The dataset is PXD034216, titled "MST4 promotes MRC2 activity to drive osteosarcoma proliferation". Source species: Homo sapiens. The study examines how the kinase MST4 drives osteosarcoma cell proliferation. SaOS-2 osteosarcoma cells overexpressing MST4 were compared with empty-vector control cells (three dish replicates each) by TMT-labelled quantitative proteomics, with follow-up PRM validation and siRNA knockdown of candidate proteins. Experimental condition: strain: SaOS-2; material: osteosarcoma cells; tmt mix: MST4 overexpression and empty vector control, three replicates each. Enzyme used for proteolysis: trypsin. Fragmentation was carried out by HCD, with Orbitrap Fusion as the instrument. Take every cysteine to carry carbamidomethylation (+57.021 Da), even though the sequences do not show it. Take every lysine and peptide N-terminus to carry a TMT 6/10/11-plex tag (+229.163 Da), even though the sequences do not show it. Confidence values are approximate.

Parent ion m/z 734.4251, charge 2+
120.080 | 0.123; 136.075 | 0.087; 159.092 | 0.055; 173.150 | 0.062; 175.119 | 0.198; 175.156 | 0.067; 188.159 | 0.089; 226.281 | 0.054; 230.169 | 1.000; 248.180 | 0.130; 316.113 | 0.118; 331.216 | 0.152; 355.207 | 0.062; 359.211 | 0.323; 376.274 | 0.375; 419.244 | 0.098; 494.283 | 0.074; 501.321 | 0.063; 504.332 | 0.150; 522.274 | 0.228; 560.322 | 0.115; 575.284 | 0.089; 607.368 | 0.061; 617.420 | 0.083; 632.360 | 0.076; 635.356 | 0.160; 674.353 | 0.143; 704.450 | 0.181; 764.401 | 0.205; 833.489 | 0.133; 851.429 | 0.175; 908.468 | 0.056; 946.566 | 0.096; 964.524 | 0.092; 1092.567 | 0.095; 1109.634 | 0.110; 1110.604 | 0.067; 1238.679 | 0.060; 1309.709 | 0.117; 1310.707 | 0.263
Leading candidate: EYLESLQK
Posterior probability: 99%
Not ruled out: nothing close
Mods: only the fixed ones
Chemical formula: C61[13C]8H112N12[15N]2O20
Monoisotopic mass: 1466.8386 Da
Mass error: -2.0 ppm
Matched intensity: 64%
Backbone bonds with an ion: 7 of 7
Protein match: Cell division cycle-associated 7-like protein (CDCA7L, Q96GN5)
Protein's organism: Homo sapiens
Residues the ladder does not order: none
Marked peaks: 136.075 = imm(Y), 230.169 = whole tag, 331.216 = a1, 359.211 = b1, 376.274 = y1, 494.283 = a2, 504.332 = y2, 522.274 = b2, 607.368 = a3, 617.420 = y3, 635.356 = b3, 704.450 = y4, 764.401 = b4, 833.489 = y5, 851.429 = b5, 946.566 = y6, 964.524 = b6, 1092.567 = b7, 1109.634 = y7